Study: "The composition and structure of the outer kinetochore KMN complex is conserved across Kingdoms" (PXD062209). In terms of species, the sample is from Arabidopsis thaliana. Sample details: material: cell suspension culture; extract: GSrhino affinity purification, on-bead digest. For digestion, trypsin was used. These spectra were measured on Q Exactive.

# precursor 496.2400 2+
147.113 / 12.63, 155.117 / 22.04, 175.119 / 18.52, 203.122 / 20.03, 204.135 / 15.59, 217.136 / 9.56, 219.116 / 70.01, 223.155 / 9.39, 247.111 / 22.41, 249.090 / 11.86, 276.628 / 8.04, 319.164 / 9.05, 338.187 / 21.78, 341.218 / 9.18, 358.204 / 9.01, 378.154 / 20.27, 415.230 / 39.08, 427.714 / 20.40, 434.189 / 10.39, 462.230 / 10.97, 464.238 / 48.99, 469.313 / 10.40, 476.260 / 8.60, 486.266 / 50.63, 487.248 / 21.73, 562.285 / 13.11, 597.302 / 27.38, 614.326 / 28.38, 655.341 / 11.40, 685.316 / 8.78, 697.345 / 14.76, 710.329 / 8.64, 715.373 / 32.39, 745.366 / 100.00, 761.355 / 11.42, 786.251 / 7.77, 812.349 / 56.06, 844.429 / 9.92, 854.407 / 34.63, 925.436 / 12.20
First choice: M(+15.99)VMQAGPNK
Certainty: confident, 99%
Share of listed intensity explained: 49%; Backbone bonds with an ion: 7 of 8; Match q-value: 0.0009; Residues the ladder does not order: P7-N8
Peak annotations: [(745.366, "y7"), (219.116, "a2"), (486.266, "y5"), (464.238, "parent-CH4SO++"), (415.230, "y4"), (614.326, "y6"), (597.302, "y6-NH3"), (247.111, "b2"), (378.154, "b3"), (147.113, "y1"), (844.429, "y8"), (358.204, "y3")]